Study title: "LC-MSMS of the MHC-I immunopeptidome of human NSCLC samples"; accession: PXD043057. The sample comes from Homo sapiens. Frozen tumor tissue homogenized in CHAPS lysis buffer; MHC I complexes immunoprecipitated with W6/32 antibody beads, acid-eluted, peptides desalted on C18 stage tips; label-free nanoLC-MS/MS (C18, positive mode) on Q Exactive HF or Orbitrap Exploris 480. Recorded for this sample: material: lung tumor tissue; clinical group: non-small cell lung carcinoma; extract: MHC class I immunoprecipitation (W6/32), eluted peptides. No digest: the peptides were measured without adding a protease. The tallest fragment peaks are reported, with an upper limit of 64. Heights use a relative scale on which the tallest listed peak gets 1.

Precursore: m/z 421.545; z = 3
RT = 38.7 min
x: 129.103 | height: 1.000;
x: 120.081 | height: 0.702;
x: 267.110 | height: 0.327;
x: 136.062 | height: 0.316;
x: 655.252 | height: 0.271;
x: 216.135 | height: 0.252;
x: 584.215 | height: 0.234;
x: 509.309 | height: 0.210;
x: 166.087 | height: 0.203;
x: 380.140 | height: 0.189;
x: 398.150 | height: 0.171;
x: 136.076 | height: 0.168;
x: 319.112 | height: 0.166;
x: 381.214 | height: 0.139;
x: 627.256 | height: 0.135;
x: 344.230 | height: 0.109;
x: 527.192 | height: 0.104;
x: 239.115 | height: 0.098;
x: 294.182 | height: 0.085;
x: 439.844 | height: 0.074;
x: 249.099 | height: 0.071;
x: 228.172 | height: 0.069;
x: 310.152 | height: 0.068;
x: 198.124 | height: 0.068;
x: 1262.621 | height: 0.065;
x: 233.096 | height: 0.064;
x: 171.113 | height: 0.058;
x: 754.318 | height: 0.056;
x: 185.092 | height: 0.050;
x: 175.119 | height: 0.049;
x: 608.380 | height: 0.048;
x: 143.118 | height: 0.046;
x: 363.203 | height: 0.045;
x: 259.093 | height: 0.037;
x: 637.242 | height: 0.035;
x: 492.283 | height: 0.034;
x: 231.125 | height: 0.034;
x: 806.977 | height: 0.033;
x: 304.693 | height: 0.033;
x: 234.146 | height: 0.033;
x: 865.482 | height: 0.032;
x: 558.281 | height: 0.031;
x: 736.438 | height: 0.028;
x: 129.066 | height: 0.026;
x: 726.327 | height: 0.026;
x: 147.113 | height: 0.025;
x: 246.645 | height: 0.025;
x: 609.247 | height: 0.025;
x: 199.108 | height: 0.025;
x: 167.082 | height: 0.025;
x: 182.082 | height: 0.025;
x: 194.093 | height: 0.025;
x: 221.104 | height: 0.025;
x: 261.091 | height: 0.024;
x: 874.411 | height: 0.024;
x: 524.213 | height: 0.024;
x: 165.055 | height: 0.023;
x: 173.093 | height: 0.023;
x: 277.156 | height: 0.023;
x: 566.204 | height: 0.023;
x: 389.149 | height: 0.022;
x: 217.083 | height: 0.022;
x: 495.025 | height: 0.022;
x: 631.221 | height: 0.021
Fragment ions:
166.087,y1 +F
294.182,y2 +K
381.214,y3 +S
509.309,y4 +K
608.380,y5 +V
304.693,y5++
736.438,y7 +GA
865.482,y8 +E
267.110,b2 +HE
398.150,b3 +M
527.192,b4 +E
584.215,b5 +G
655.252,b6 +A
754.318,b7 +V
277.156,y2-NH3
363.203,y3-H2O
492.283,y4-NH3
246.645,y4-NH3++
249.099,b2-H2O
380.140,b3-H2O
566.204,b5-H2O
637.242,b6-H2O
239.115,a2
627.256,a6
726.327,a7
1262.621,precursor
129.066,int. GA
143.118,int. AV-CO
171.113,int. AV
198.124,int. KS-H2O
216.135,int. KS
228.172,int. VK
233.096,int. EM-CO
261.091,int. EM
344.230,int. KSK
389.149,int. MEGA
120.081,imm F
Peptide: HEMEGAVKSKF
Conf.: 99%
Close rivals: none in contention
Elemental formula: C55H87N15O17S
Explained intensity: 63%
Bonds covered: 9 of 10
Source protein: Myosin-11 (MYH11, P35749)
Observed mass: 1261.613 Da
Residues the ladder does not order: H1-E2